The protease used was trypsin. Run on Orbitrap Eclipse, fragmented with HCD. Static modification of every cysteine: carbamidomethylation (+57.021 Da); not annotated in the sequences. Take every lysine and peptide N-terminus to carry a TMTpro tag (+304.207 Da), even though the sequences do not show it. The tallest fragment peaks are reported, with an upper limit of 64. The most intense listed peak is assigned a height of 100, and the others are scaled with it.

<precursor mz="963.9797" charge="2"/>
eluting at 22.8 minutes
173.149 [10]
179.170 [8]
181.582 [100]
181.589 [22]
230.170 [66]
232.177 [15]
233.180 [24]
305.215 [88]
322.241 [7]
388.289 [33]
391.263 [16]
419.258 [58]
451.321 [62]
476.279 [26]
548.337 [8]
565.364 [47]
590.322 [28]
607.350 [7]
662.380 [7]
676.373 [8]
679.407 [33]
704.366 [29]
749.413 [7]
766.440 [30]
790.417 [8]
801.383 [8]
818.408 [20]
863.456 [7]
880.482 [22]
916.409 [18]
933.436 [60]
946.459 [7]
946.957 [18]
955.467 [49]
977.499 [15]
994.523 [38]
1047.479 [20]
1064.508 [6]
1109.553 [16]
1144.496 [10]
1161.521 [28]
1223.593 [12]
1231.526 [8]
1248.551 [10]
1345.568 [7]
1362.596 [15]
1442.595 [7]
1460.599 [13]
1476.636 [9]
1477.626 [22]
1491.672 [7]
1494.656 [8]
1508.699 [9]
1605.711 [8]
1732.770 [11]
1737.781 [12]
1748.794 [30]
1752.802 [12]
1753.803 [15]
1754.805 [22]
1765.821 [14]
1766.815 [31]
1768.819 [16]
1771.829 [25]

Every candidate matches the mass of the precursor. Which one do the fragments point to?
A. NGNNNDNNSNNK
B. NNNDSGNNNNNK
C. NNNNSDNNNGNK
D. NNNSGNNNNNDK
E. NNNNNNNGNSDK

It is A, NGNNNDNNSNNK. b and y ions matched to peaks: 20 for A, 8 for B, 6 for C, 4 for D and 4 for E.

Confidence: 99%
Annotated peaks: y1 (451.321), y2 (565.364), y3 (679.407), y4 (766.440), y5 (880.482), y6 (994.523), y7 (1109.553), y8 (1223.593), y11 (1508.699), b1 (419.258), b2 (476.279), b3 (590.322), b4 (704.366), b5 (818.408), b6 (933.436), b7 (1047.479), b8 (1161.521), b9 (1248.551), b10 (1362.596), b11 (1476.636), y2-17 (548.337), y3-17 (662.380), y4-17 (749.413), y5-17 (863.456), y6-17 (977.499), y11-17 (1491.672), b5-17 (801.383), b6-17 (916.409), b8-17 (1144.496), b9-17 (1231.526), b10-17 (1345.568), a1 (391.263), a4 (676.373), a5 (790.417), precursor-17^2 (955.467), intact tag (305.215)